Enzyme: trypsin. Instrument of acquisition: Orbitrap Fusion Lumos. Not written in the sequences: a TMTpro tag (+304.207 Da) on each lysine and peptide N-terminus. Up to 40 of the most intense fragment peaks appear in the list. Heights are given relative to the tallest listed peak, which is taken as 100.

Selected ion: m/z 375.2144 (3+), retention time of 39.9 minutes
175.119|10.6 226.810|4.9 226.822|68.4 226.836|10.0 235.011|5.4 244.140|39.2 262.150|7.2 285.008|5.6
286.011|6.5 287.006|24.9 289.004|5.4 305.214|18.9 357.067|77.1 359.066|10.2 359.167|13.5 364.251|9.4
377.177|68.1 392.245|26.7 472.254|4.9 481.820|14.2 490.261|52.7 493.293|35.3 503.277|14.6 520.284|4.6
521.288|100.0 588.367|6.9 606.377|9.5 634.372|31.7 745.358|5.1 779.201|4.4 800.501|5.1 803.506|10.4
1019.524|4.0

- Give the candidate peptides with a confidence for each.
  * SELLDSR | 99%

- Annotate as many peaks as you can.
  y1 at 175.119, y2-H2O at 244.140, y2 at 262.150, tag ion at 305.214, y3-H2O at 359.167, a1 at 364.251, y3 at 377.177, b1 at 392.245, y4-H2O at 472.254, y4 at 490.261, a2 at 493.293, b2-H2O at 503.277, b2 at 521.288, a3 at 606.377, b3 at 634.372

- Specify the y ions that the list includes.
  y1, y2, y3 and y4.

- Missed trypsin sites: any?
  It has none.

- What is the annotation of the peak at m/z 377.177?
  mz=377.177; ion=y3; description=the last 3 residues (DSR), charge 1+